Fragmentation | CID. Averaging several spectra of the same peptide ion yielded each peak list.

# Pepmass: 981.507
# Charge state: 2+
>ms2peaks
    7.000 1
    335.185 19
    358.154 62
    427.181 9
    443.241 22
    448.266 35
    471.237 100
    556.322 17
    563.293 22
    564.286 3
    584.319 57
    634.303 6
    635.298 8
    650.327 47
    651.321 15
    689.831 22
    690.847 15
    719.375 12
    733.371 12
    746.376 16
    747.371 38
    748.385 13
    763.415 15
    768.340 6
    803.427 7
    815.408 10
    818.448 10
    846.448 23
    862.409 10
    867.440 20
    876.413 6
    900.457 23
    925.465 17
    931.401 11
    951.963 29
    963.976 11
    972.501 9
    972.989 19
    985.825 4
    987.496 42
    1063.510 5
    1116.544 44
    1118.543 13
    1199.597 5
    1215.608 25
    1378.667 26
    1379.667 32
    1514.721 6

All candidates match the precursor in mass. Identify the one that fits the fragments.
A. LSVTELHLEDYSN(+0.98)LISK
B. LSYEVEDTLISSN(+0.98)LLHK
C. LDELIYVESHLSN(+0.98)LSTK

C, namely LDELIYVESHLSN(+0.98)LSTK.

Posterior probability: 99%
Peak annotations: {"335.185": "y3", "358.154": "b3", "443.241": "a4", "448.266": "y4", "471.237": "b4", "556.322": "a5", "563.293": "y5", "584.319": "b5", "650.327": "y6", "651.321": "y6 isotope", "689.831": "y12^2", "746.376": "y13^2", "747.371": "b6", "748.385": "b6 isotope", "763.415": "y7", "818.448": "a7", "846.448": "b7", "867.440": "y15^2", "900.457": "y8", "972.501": "prec-18^2", "972.989": "prec-17^2", "987.496": "y9", "1116.544": "y10", "1199.597": "b10", "1215.608": "y11", "1378.667": "y12", "1379.667": "y12 isotope", "1514.721": "b13"}